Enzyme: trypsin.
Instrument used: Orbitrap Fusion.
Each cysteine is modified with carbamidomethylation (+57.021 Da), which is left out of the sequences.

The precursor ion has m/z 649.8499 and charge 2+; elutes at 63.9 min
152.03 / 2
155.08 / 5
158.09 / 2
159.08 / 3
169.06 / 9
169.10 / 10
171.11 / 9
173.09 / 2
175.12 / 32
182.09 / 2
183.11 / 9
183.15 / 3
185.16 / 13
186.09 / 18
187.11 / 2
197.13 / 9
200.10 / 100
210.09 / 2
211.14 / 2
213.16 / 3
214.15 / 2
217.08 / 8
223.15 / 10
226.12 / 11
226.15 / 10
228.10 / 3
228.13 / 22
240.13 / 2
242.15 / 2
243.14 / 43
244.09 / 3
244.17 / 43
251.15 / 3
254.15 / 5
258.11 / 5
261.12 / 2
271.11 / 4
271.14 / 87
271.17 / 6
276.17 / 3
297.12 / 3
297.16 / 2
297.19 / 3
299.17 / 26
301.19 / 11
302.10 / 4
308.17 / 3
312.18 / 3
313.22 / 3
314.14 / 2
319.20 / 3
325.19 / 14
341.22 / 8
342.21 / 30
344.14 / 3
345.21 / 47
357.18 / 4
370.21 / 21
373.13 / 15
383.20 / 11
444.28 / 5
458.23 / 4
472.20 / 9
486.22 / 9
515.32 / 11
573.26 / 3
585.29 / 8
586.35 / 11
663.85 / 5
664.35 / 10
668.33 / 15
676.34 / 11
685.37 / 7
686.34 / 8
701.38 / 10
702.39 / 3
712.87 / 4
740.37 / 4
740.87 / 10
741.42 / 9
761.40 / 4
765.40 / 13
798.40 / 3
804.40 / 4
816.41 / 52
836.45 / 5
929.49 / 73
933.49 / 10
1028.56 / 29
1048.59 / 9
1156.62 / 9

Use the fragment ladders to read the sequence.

Precursor at m/z 649.8499 and 2+, hence neutral mass 1297.685 Da.

y series, read from the C-terminus, beginning at water plus a proton (19.018):
y2 244.17: +225.15 = a gap that fits K + P (order open)
y3 345.21: +101.04 = T
y4 444.28: +99.07 = V
y5 515.32: +71.04 = A
y6 586.35: +71.03 = A
y7 701.38: +115.03 = D
y8 816.41: +115.03 = D
y9 929.49: +113.08 = L/I
y10 1028.56: +99.07 = V
y? 1156.62: +128.06 = a gap that fits Q, or A + G (order open)
Difference between MH+ and the last y ion: 142.07 = perhaps A + A

Take a proton (1.007) as the start and read the b series from the N-terminus:
b? 200.10: +199.09 = a gap that fits A + Q (order open)
b? 271.14: +71.04 = A
b? 370.21: +99.07 = V

Across the two ladders, b 200.10 to the complement of y 1156.62: 57.02 = G

These singly charged ions give only part of the sequence: [gap 142.07]GAVLDDAAVT[gap 225.15]. Leu and Ile weigh the same, so both are written L.

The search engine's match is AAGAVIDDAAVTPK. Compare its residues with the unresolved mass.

142.07 Da is AA, whose residues add up to 142.074.
225.15 Da is PK, whose residues add up to 225.148.
Peptide mass: 1297.688 Da (calculated).

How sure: 99%
Peak identities:
171.11  int(AV)
182.09  b3-H2O+
185.16  int(VI-CO)
200.10  b3+
213.16  int(VI)
226.15  y2-H2O+
228.13  int(GAV)
242.15  int(AAV)
243.14  a4+
244.17  y2+
258.11  int(DAA)
271.14  b4+
299.17  int(AGAV)
302.10  int(DDA)
341.22  int(GAVI)
342.21  a5+
344.14  int(IDD)
345.21  y3+
357.18  int(DAAV)
370.21  b5+
373.13  int(DDAA)
444.28  y4+
515.32  y5+
586.35  y6+
701.38  y7+
798.40  y8-H2O+
816.41  y8+
929.49  y9+
1028.56  y10+
1156.62  y12+